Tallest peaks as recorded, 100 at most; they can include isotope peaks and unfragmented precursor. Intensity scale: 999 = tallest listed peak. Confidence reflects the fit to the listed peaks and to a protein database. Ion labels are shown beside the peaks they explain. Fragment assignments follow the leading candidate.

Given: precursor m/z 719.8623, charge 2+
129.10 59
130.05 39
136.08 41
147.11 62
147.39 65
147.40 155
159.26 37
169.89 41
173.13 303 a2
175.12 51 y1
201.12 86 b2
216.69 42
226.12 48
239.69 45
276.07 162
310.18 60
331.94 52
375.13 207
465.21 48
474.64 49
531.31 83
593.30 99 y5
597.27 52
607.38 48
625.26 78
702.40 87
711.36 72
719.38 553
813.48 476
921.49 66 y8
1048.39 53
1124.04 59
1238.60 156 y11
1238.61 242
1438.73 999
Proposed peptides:
1) SISTEEAKAFAER [0.90]
PTMs: none
Molecular formula: C61H99N17O23
Error: +0.1 ppm
Explained intensity: 16%
Bond coverage: 4 of 12
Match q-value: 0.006
Protein: Ras-related protein Rab-11A (LOC113496854, A0A7E5VUJ8)
Species: Trichoplusia ni

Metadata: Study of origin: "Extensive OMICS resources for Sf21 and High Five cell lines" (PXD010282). The study covers Spodoptera frugiperda and Trichoplusia ni. Protease for the digest: trypsin. The peak lists were processed by MaxQuant, which moves fragments of known charge to their 1+ m/z.